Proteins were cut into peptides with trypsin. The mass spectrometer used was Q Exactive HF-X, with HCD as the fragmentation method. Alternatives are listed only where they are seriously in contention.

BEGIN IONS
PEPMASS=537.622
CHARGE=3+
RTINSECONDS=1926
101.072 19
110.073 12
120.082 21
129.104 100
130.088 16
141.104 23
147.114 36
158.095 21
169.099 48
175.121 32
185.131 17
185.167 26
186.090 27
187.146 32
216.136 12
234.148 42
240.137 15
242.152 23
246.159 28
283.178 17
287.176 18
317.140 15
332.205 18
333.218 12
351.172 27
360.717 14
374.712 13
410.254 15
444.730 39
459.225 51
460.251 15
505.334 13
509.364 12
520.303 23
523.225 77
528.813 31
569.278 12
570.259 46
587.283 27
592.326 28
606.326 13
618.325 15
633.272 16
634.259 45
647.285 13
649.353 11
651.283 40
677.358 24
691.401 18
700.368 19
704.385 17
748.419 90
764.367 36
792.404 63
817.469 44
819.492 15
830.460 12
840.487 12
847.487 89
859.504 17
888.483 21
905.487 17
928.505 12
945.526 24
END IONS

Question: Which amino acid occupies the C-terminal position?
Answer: It is lysine (K).

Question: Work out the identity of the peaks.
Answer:
- 147.114: y1
- 351.172: y3
- 523.225: y5
- 651.283: y6
- 764.367: y7
- 592.326: b5
- 691.401: b6
- 748.419: b7
- 374.712: b7^2
- 847.487: b8
- 129.104: y1-H2O
- 130.088: y1-NH3
- 287.176: y3-CH4SO
- 459.225: y5-CH4SO
- 587.283: y6-CH4SO
- 633.272: y6-H2O
- 634.259: y6-NH3
- 317.140: y6-H2O^2
- 700.368: y7-CH4SO
- 830.460: b8-NH3
- 185.167: a2
- 819.492: a8
- 101.072: immonium Q
- 110.073: immonium H

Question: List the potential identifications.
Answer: VLQHNVGVIQGDGM[Oxidation]K (almost certain, 99%)

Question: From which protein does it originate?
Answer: Nicotinamide phosphoribosyltransferase (KII88_01170, A0AB35FX74, Leuconostoc gelidum), residues 324 to 338 (not unique: other genes encoding it, 3).

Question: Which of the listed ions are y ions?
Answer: y1, y3, y5, y6 and y7.

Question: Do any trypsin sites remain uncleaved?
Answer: Zero.